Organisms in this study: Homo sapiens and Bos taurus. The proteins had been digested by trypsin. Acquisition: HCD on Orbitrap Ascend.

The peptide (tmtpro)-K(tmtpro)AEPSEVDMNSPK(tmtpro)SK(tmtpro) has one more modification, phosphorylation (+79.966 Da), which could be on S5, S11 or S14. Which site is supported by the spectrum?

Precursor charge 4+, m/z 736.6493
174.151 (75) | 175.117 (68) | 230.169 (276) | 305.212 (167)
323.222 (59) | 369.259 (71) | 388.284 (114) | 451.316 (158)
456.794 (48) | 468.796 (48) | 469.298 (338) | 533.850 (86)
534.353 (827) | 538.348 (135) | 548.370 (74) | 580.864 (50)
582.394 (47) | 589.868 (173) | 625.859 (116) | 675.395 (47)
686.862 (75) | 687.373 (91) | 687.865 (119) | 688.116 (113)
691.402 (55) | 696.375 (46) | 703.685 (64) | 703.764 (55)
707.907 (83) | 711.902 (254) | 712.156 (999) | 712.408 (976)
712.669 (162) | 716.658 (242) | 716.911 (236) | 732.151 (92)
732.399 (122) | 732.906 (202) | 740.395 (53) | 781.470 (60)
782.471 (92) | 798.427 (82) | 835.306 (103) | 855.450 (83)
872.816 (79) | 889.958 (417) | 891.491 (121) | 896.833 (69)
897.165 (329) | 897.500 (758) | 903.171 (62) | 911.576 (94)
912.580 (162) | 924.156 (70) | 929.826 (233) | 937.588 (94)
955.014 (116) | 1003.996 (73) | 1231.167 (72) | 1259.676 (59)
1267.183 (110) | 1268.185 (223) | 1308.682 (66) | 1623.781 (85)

Site assignment: S11 ((tmtpro)-K(tmtpro)AEPSEVDMNS(ph)PK(tmtpro)SK(tmtpro)). ion(s): y4^2 at 534.353 and y2 at 538.348 | fits: S11 | does not fit: S14. When tested against b6^2 at 625.859, b8^2 at 732.906 and b10^2 at 855.450, the placement at S11 holds and the placement at S5 does not.

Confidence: confident
Annotated peaks: 712.156 [prec-H3PO4^4]; 712.408 [prec-H3PO4^4 iso1]; 534.353 [y4^2]; 889.958 [b11-H3PO4^2]; 469.298 [b3^2]; 732.906 [b8^2]; 305.212 [whole tag]; 451.316 [y1]; 538.348 [y2]; 732.399 [prec-NH3^4]; 625.859 [b6^2]; 955.014 [y12-H3PO4^2]; 937.588 [b3]; 732.151 [prec-H2O^4]; 855.450 [b10^2]; 798.427 [b9^2]; 1003.996 [y12^2]; 369.259 [b1^2]; 691.402 [y7-H3PO4^2]; 740.395 [y7^2]; 675.395 [b7^2]